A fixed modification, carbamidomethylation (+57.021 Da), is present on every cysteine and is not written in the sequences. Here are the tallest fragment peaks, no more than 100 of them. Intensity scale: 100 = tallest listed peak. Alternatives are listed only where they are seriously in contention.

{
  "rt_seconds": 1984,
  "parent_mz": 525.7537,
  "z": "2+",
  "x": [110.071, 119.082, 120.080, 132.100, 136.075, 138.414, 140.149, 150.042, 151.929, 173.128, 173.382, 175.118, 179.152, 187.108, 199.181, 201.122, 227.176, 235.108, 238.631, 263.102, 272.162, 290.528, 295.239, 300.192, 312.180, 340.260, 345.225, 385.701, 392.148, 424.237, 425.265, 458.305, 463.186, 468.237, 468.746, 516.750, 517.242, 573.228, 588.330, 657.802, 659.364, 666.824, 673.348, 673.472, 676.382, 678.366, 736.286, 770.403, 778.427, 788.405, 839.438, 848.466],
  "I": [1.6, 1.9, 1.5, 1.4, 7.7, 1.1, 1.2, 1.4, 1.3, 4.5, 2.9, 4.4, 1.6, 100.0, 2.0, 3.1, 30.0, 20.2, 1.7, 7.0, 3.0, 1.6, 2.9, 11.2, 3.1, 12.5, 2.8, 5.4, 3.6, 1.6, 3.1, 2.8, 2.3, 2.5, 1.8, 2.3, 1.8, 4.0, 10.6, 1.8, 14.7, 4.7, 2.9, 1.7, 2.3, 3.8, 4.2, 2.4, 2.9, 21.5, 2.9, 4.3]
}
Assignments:
175.118	y1
312.180	y2
425.265	y3
588.330	y4
659.364	y5
788.405	y6
468.237	y7^2
263.102	b2
392.148	b3
463.186	b4
770.403	y6-H2O
385.701	y6-H2O^2
235.108	a2
516.750	prec-H2O^2
517.242	prec-NH3^2
110.071	imm H
120.080	imm F
136.075	imm Y
Interpretation: DFEAYLHR, secure, 99%
Elemental formula: C48H67N13O14; Matched intensity: 33%; Cleavages seen: 7 of 7; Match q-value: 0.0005; From protein: Prolyl tripeptidyl peptidase (ptpA2, A0A0D8FVB9); Organism: Ferrimicrobium acidiphilum; Neutral mass: 1049.493 Da

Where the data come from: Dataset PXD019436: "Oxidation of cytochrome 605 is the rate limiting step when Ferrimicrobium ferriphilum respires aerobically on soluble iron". Sample origin: Ferrimicrobium acidiphilum DSM 19497. Recorded for this sample: strain: DSM 19497; material: cells. The proteins had been digested by trypsin. MS/MS on Orbitrap Fusion, fragmentation by HCD.